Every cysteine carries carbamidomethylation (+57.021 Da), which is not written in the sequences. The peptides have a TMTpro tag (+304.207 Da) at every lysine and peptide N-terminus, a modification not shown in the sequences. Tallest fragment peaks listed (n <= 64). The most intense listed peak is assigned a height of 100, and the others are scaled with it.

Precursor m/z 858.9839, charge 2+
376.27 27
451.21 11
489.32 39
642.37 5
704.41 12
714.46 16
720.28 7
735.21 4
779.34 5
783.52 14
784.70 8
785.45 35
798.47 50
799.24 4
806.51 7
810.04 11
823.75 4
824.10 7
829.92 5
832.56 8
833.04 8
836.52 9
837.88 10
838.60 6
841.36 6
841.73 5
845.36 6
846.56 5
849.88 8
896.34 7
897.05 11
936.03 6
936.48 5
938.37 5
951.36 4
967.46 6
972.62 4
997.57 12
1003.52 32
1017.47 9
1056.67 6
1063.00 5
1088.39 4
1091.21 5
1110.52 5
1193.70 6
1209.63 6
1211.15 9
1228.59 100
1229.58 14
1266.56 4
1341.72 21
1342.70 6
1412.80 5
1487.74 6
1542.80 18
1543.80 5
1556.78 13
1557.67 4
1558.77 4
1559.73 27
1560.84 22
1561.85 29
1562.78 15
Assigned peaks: y6+ (720.28) | y9+ +PGE (1003.52) | y11+ +PQ (1228.59) | y12+ +L (1341.72) | b1+ +A (376.27) | b2+ +L (489.32) | b4+ +PQ (714.46) | b7+ +PGE (997.57) | b8+ +I (1110.52) | b12+ (1542.80) | a5+ (783.52) | y11+ isotope (1229.58) | y12+ isotope (1342.70) | b12+ isotope (1543.80)
Peptide call: ALPQPGEIGIFDR
P(correct): 0.99
Calculated mass: 1715.9531 Da | Mass error: +0.1 ppm | Bond coverage: 6 of 12 | Source protein: UDP-galactose-lipid carrier transferase (KY5_6253c, A0A291QHT6) | Residues: 147-159 | Organism: Streptomyces formicae | Precursor neutral mass: 1715.953 Da

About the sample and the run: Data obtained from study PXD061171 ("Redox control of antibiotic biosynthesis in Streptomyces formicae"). Biological source: Streptomyces formicae. Experimental condition: material: whole-cell biomass; medium: SFM agar; time: 5 days growth. Peptides were produced with trypsin as the protease. Instrument and fragmentation method: Orbitrap Eclipse, CID. Expect fragment mass errors of up to 0.5 m/z.